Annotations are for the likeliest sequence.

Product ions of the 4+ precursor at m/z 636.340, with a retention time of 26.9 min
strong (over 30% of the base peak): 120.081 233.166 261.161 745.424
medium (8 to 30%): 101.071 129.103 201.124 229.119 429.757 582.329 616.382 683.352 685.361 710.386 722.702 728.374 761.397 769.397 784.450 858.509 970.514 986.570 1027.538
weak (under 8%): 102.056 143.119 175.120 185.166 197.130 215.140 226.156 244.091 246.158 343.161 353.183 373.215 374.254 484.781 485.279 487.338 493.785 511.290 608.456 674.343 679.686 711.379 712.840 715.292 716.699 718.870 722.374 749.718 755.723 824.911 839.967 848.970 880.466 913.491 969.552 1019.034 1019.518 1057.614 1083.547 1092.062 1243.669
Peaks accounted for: y1 (175.120), y2 (246.158), y3 (374.254), y4 (487.338), y5 (616.382), y6 (745.424), y6++ (373.215), y7 (858.509), y7++ (429.757), y8 (986.570), y8++ (493.785), y9 (1057.614), y11 (1243.669), y14++ (784.450), y15++ (848.970), y16++ (913.491), y17++ (970.514), y18++ (1027.538), y18+++ (685.361), y19++ (1092.062), y19+++ (728.374), y20+++ (761.397), b2 (261.161), y8-NH3 (969.552), y8-H2O++ (484.781), y8-NH3++ (485.279), y15-H2O++ (839.967), y19-NH3++ (1083.547), a2 (233.166), int VE-CO (201.124), int PK (226.156), int VE (229.119), int VEN (343.161), int PKVDA (511.290), int PKVDAA (582.329), Imm-Q (101.071), Imm-E (102.056), Imm-F (120.081)
Ranking:
  FIVENNEEPKVDAAQIEELKAR [more likely than not, 75%]
Measured neutral mass: 2541.331 Da

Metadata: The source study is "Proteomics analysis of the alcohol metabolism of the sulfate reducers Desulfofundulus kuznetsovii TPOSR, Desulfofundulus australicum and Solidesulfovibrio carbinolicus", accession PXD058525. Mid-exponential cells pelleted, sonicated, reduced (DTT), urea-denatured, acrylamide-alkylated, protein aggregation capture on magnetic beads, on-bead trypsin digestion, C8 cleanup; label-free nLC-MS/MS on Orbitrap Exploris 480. Experimental condition: material: cells; genotype: wild type; treatment: electron donor: methanol; dose: 20 mM; medium: sulfate basal medium with cobalt and vitamin B12; time: mid-exponential phase. Protein digestion was performed with trypsin. For these measurements the instrument was Orbitrap Exploris 480 and fragmentation was done by HCD.